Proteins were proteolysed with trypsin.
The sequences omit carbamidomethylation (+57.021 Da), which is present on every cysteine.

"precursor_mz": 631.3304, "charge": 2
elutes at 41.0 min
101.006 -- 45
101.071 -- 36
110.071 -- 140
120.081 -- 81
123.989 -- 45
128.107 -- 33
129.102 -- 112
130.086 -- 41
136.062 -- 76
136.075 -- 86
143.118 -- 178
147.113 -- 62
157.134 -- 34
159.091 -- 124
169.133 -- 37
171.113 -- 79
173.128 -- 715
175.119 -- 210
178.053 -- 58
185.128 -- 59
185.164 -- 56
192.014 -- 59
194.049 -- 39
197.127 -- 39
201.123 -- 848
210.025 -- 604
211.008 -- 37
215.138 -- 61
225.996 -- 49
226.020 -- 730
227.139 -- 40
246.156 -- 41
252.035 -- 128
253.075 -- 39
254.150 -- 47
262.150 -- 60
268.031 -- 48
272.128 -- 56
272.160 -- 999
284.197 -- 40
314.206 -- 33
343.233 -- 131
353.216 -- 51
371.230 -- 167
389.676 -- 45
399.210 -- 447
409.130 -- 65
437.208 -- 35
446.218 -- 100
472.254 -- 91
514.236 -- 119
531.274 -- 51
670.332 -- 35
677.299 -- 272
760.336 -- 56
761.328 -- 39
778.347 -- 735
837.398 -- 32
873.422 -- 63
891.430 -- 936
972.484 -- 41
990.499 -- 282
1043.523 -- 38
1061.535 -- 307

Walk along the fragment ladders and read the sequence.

The precursor is at m/z 631.3304, its charge is 2+, and its neutral mass is 1260.646 Da.

y ions, from the C-terminus, starting at water plus a proton (19.018):
y1 175.119: +156.101 = R
y2 262.150: +87.031 = S
y3 399.210: +137.060 = H
y4 514.236: +115.026 = D
y5 677.299: +163.063 = Y
y6 778.347: +101.048 = T
y7 891.430: +113.083 = L/I
y8 990.499: +99.069 = V
y9 1061.535: +71.036 = A
End of the y ladder to MH+: 200.12 = a gap consistent with L/I + S, or T + V

Start at 1.007 (a proton) and follow the b series from the N-terminus:
b2 201.123: +200.116 = a gap consistent with L/I + S, or T + V
b3 272.160: +71.037 = A
b4 371.230: +99.070 = V

Putting the steps together: <200.116>AVLTYDHSR. This is not a full sequence. I and L are not distinguished.

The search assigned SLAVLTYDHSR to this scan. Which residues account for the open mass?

200.116: SL, 200.116 by calculation
Total: 1260.646 Da calculated, 1260.646 Da from the precursor.

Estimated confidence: near certain
Labelled peaks: 175.119 is y1 | 262.150 is y2 | 399.210 is y3 | 514.236 is y4 | 677.299 is y5 | 778.347 is y6 | 389.676 is y6++ | 891.430 is y7 | 446.218 is y7++ | 990.499 is y8 | 1061.535 is y9 | 531.274 is y9++ | 201.123 is b2 | 272.160 is b3 | 371.230 is b4 | 760.336 is y6-H2O | 873.422 is y7-H2O | 972.484 is y8-H2O | 1043.523 is y9-H2O | 254.150 is b3-H2O | 353.216 is b4-H2O | 173.128 is a2 | 343.233 is a4 | 143.118 is AV-CO internal | 157.134 is LA-CO internal | 171.113 is AV internal | 185.128 is LA internal | 197.127 is LT-H2O internal | 215.138 is LT internal | 284.197 is LAV internal | 314.206 is VLT internal | 110.071 is imm(H) | 136.075 is imm(Y)